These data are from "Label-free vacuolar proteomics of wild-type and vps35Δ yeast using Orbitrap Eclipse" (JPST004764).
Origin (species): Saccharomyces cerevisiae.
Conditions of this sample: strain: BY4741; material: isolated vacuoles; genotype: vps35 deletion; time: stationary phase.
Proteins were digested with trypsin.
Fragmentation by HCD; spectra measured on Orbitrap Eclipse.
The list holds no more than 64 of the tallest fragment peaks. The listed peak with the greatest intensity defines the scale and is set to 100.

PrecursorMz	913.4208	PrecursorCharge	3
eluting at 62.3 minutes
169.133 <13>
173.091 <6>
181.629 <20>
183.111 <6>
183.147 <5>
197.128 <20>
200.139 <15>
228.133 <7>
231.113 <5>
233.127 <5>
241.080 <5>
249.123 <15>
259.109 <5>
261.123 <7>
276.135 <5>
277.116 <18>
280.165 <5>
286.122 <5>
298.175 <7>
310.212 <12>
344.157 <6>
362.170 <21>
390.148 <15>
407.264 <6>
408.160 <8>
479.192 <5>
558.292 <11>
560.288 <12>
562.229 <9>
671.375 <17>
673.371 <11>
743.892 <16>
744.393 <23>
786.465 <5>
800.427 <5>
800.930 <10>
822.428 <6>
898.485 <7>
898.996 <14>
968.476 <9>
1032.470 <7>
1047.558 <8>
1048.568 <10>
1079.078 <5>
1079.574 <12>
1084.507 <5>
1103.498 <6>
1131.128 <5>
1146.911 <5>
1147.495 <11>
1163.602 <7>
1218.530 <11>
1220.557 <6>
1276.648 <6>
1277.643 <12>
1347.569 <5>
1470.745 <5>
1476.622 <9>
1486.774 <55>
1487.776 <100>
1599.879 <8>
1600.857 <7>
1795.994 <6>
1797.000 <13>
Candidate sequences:
1. QVPVISESFFQEEADDSM(ox)EFFIK - very likely
Elemental formula: C124H180N26O42S | Calculated monoisotopic mass: 2737.2469 Da | Precursor mass error: -2.3 ppm | Explained intensity: 12% | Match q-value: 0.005 | Protein: Very-long-chain enoyl-CoA reductase (TSC13, Q99190) | Order taken from the database: Q1-V2, P3-Q11, D16-F20, F21-K23
Fragment matches:
169.133 <13> "unassigned"
173.091 <6> "unassigned"
181.629 <20> "unassigned"
183.111 <6> "unassigned"
183.147 <5> "unassigned"
197.128 <20> "unassigned"
200.139 <15> "a2"
228.133 <7> "b2"
231.113 <5> "unassigned"
233.127 <5> "unassigned"
241.080 <5> "unassigned"
249.123 <15> "unassigned"
259.109 <5> "unassigned"
261.123 <7> "unassigned"
276.135 <5> "unassigned"
277.116 <18> "unassigned"
280.165 <5> "unassigned"
286.122 <5> "unassigned"
298.175 <7> "unassigned"
310.212 <12> "unassigned"
344.157 <6> "unassigned"
362.170 <21> "unassigned"
390.148 <15> "unassigned"
407.264 <6> "y3"
408.160 <8> "unassigned"
479.192 <5> "unassigned"
558.292 <11> "unassigned"
560.288 <12> "unassigned"
562.229 <9> "unassigned"
671.375 <17> "unassigned"
673.371 <11> "unassigned"
743.892 <16> "unassigned"
744.393 <23> "unassigned"
786.465 <5> "unassigned"
800.427 <5> "unassigned"
800.930 <10> "unassigned"
822.428 <6> "b8-H2O"
898.485 <7> "unassigned"
898.996 <14> "unassigned"
968.476 <9> "y8-CH4SO"
1032.470 <7> "y8"
1047.558 <8> "unassigned"
1048.568 <10> "unassigned"
1079.078 <5> "unassigned"
1079.574 <12> "unassigned"
1084.507 <5> "unassigned"
1103.498 <6> "unassigned"
1131.128 <5> "unassigned"
1146.911 <5> "unassigned"
1147.495 <11> "y9"
1163.602 <7> "unassigned"
1218.530 <11> "y10"
1220.557 <6> "unassigned"
1276.648 <6> "unassigned"
1277.643 <12> "unassigned"
1347.569 <5> "y11"
1470.745 <5> "unassigned"
1476.622 <9> "y12"
1486.774 <55> "unassigned"
1487.776 <100> "unassigned"
1599.879 <8> "unassigned"
1600.857 <7> "unassigned"
1795.994 <6> "unassigned"
1797.000 <13> "unassigned"
Probably mixed in: EFMATPYTPVIPINDNFIITHFR, charge 3, m/z 912.80; its peaks: b2 at 277.12, b3 at 408.16, b4 at 479.19, y6 at 786.47, y10 at 1276.65, y12 at 1486.77